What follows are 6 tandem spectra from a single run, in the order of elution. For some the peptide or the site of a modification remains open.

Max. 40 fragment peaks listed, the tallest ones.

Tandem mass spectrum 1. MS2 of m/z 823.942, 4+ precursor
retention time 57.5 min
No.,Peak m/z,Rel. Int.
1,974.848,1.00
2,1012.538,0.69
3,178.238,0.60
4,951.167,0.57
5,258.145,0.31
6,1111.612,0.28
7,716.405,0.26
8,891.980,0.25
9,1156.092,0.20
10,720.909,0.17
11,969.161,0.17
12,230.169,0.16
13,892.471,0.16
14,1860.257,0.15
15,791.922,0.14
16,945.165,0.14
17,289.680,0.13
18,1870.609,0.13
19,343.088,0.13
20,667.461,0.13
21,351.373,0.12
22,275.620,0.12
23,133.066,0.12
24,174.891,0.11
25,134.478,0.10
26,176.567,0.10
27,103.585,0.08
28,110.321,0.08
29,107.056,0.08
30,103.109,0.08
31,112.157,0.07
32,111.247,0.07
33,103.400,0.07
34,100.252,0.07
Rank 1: SGLLAGDRLVEVNGENVEK[+229.1629]ETHQQVVSR
How sure: 90%
Marked peaks: 716.405 = y6 | 720.909 = y10^2+ | 891.980 = y13^2+ | 1156.092 = y18^2+ | 951.167 = y23^3+ | 974.848 = y24^3+ | 1012.538 = y25^3+ | 258.145 = b3 | 1111.612 = b11 | 945.165 = b24^3+ | 230.169 = tag ion

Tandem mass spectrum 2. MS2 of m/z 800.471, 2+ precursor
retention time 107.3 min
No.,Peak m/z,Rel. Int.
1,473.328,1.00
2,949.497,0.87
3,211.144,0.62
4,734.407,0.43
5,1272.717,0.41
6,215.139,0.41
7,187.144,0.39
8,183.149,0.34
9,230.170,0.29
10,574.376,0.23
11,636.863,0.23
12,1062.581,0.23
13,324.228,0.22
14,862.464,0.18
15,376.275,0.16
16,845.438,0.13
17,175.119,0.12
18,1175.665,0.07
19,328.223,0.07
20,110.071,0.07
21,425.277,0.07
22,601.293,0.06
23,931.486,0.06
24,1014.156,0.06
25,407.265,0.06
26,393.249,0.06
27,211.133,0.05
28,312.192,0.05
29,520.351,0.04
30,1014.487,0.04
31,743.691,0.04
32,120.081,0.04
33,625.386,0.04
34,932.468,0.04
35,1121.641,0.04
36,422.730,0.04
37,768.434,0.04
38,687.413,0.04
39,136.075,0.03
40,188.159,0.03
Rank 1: TIIPLISQC[+57.0215]TPK[+229.1629]
How sure: 99%
Marked peaks: 376.275 = y1 | 473.328 = y2 | 574.376 = y3 | 734.407 = y4 | 862.464 = y5 | 949.497 = y6 | 1062.581 = y7 | 1175.665 = y8 | 1272.717 = y9 | 636.863 = y9^2+ | 215.139 = b2 | 328.223 = b3 | 425.277 = b4 | 845.438 = y5-NH3 | 931.486 = y6-H2O | 932.468 = y6-NH3 | 407.265 = b4-H2O | 520.351 = b5-H2O | 187.144 = a2 | 183.149 = internal IP-CO | 211.144 = internal IP | 324.228 = internal IIP | 230.170 = tag ion

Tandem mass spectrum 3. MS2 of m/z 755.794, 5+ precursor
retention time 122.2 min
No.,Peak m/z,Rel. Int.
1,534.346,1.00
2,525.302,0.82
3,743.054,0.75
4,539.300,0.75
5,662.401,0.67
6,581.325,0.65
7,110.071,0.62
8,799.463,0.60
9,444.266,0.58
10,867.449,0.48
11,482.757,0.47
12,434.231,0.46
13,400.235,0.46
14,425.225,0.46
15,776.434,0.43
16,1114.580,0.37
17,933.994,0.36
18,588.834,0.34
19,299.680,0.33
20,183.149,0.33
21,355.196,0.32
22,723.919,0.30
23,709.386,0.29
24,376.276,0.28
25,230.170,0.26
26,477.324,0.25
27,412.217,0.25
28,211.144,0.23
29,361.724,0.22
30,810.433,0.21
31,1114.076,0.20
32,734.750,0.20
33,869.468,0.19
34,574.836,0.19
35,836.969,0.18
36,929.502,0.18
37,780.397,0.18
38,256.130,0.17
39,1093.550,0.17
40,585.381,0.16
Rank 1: [+229.1629]-VDHQTGPIVWGEPGTN[+0.9840]GQHAFYQLIHQGTK[+229.1629]
How sure: 65%
Could also be: [+229.1629]-VDHQTGPIVWGEPGTNGQHAFYQ[+0.9840]LIHQGTK[+229.1629] [10%]; [+229.1629]-VDHQTGPIVWGEPGTNGQ[+0.9840]HAFYQLIHQGTK[+229.1629] [10%]
The fragments leave the site open.
Marked peaks under the best match: 376.276 = y1 | 477.324 = y2 | 534.346 = y3 | 662.401 = y4 | 799.463 = y5 | 400.235 = y5^2+ | 1114.076 = y18^2+ | 743.054 = y18^3+ | 444.266 = b2 | 581.325 = b3 | 709.386 = b4 | 355.196 = b4^2+ | 810.433 = b5 | 867.449 = b6 | 434.231 = b6^2+ | 482.757 = b7^2+ | 539.300 = b8^2+ | 588.834 = b9^2+ | 425.225 = b6-H2O^2+ | 183.149 = internal PI-CO | 211.144 = internal PI | 256.130 = internal TGP | 110.071 = imm. H | 230.170 = tag ion | 1114.580 = y18^2+ isotope

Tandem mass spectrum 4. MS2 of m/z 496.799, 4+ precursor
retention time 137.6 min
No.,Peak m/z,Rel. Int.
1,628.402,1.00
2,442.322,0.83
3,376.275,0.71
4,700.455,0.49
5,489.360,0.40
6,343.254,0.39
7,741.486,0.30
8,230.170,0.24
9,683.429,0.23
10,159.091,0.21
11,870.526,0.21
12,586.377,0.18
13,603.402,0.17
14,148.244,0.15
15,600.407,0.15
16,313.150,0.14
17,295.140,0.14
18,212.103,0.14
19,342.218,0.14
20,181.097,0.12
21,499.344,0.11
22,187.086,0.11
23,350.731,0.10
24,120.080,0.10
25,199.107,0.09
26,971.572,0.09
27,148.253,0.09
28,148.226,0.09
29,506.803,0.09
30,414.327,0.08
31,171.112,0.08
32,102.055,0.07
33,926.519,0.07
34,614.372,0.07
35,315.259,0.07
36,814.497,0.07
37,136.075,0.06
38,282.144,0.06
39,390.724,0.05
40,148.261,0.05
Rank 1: [+229.1629]-LVWIETPTNPNLK[+229.1629] picked at isotope +1
How sure: 99%
Marked peaks: 376.275 = y1 | 489.360 = y2 | 603.402 = y3 | 700.455 = y4 | 350.731 = y4^2+ | 814.497 = y5 | 506.803 = y7^2+ | 343.254 = b1 | 442.322 = b2 | 628.402 = b3 | 741.486 = b4 | 870.526 = b5 | 971.572 = b6 | 586.377 = y3-NH3 | 683.429 = y4-NH3 | 342.218 = y4-NH3^2+ | 315.259 = a1 | 414.327 = a2 | 600.407 = a3 | 171.112 = internal TP-CO | 181.097 = internal TP-H2O | 199.107 = internal TP | 212.103 = internal NP | 295.140 = internal PTN-H2O | 313.150 = internal PTN | 102.055 = imm. E | 159.091 = imm. W | 230.170 = tag ion

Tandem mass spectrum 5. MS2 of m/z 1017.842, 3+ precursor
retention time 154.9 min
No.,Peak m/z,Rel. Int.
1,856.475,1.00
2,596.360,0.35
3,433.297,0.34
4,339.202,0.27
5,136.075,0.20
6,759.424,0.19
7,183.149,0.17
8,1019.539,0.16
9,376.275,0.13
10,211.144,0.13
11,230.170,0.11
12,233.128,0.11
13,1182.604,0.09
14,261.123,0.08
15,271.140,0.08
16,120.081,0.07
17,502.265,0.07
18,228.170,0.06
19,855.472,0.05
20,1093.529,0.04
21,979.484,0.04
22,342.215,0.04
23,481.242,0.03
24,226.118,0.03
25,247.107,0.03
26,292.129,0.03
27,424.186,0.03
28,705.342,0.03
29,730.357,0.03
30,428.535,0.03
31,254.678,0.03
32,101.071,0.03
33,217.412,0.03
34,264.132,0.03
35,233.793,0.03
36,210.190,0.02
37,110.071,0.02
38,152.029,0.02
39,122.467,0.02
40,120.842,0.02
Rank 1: VGNVEYFGLGGYAGFPLQYYPYYGK[+229.1629]
How sure: 90%
Marked peaks: 376.275 = y1 | 433.297 = y2 | 596.360 = y3 | 759.424 = y4 | 856.475 = y5 | 1019.539 = y6 | 1182.604 = y7 | 271.140 = b3 | 979.484 = b9 | 1093.529 = b11 | 481.242 = b5-H2O | 183.149 = internal PL-CO | 211.144 = internal PL | 233.128 = internal YP-CO | 261.123 = internal YP | 264.132 = internal QY-CO | 292.129 = internal QY | 339.202 = internal PLQ | 424.186 = internal YYP | 502.265 = internal PLQY | 101.071 = imm. Q | 120.081 = imm. F | 136.075 = imm. Y | 230.170 = tag ion

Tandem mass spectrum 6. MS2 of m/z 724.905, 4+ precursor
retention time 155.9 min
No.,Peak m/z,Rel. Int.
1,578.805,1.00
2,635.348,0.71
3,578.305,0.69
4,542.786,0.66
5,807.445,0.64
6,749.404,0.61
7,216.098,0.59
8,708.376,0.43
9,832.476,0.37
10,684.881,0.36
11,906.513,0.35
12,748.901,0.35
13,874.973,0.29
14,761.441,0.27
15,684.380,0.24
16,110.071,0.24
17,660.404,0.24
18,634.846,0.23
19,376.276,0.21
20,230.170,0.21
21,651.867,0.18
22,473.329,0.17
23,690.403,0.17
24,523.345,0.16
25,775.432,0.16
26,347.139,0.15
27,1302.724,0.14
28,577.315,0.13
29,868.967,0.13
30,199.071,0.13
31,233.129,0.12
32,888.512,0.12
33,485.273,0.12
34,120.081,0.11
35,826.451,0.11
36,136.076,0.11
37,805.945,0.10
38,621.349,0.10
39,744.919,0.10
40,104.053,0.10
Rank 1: [+229.1629]-YVSEVVIGAPYSVTAELLDHFK[+229.1629] picked at isotope +1
How sure: 99%
Marked peaks: 376.276 = y1 | 523.345 = y2 | 660.404 = y3 | 775.432 = y4 | 888.512 = y5 | 1302.724 = y9 | 651.867 = y9^2+ | 744.919 = y11^2+ | 826.451 = y12^2+ | 874.973 = y13^2+ | 708.376 = b4 | 807.445 = b5 | 906.513 = b6 | 110.071 = imm. H | 120.081 = imm. F | 136.076 = imm. Y | 230.170 = tag ion

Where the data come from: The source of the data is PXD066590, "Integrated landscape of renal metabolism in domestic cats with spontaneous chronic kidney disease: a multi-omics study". The sample was obtained from Felis catus. The sample: material: kidney medulla. Protease: trypsin. For these measurements the instrument was Orbitrap Fusion Lumos.